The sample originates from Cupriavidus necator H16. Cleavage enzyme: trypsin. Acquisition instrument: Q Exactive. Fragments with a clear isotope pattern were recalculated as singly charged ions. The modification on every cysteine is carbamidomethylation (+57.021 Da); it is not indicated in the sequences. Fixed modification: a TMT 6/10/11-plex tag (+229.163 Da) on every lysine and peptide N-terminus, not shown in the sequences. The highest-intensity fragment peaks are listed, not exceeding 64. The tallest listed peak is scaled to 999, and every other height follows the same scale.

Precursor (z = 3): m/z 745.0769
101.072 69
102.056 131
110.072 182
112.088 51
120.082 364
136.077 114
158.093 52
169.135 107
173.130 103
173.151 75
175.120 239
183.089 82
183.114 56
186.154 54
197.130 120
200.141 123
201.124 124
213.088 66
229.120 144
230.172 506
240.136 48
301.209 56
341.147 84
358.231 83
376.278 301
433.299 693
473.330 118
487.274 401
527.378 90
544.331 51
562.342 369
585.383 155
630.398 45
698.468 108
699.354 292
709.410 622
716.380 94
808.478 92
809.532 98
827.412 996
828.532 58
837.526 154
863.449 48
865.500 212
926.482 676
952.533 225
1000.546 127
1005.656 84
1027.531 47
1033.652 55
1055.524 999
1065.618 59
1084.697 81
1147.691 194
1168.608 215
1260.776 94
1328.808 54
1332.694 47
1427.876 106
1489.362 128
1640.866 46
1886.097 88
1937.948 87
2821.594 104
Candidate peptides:
- QEPDQVEILSGVFEGK (99%)
Mods: only the fixed ones | Molecular formula: C94[13C]8H163N21[15N]2O32 | Precursor mass error: +2.0 ppm | Cleavages seen: 14 of 15 | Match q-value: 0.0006 | Protein's organism: Cupriavidus necator | Precursor neutral mass: 2232.209 Da | Order taken from the database: P3-D4
Fragment ions: 376.278 = y1, 433.299 = y2, 562.342 = y3, 709.410 = y4, 808.478 = y5, 865.500 = y6, 952.533 = y7, 1065.618 = y8, 358.231 = b1, 487.274 = b2, 699.354 = b4, 827.412 = b5, 926.482 = b6, 1055.524 = b7, 1168.608 = b8, 544.331 = y3-H2O, 1027.531 = a7, 173.130 = internal LS-CO, 183.114 = internal LS-H2O, 201.124 = internal LS, 213.088 = internal PD, 229.120 = internal VE, 341.147 = internal PDQ, 101.072 = imm Q, 102.056 = imm E, 120.082 = imm F, 230.172 = cleaved tag